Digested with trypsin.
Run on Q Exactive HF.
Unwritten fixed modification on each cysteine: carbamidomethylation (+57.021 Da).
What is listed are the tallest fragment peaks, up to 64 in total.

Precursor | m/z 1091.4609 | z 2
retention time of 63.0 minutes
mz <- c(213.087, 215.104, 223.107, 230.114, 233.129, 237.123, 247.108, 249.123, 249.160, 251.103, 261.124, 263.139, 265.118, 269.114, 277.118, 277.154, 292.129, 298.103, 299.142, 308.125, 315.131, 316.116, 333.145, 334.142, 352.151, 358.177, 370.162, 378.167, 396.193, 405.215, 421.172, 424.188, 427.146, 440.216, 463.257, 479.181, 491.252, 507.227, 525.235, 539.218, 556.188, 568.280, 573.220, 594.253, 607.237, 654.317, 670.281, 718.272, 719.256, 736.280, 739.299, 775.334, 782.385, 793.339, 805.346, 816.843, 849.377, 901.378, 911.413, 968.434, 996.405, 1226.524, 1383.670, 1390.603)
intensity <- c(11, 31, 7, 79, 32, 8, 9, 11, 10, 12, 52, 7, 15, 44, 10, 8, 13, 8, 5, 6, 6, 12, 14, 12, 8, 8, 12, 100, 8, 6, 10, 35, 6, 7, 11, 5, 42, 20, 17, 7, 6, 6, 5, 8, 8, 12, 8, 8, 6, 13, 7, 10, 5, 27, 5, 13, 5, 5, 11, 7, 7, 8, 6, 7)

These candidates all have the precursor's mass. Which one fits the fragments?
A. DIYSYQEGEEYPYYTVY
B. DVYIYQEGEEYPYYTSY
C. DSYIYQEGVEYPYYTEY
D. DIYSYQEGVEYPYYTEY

DVYIYQEGEEYPYYTSY, candidate B.

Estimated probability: 99%
Assignments:
* 215.104 = b2
* 251.103 = y2-18
* 269.114 = y2
* 298.103 = int EGE-18
* 315.131 = int QEG
* 316.116 = int EGE
* 352.151 = y3-18
* 370.162 = y3
* 378.167 = b3
* 405.215 = int IYQ
* 421.172 = int YQE
* 424.188 = int YPY
* 440.216 = int YIY
* 463.257 = a4
* 479.181 = int GEEY
* 491.252 = b4
* 525.235 = int PYYT
* 568.280 = int YIYQ
* 654.317 = b5
* 775.334 = y6-18
* 782.385 = b6
* 793.339 = y6
* 911.413 = b7
* 968.434 = b8
* 1226.524 = b10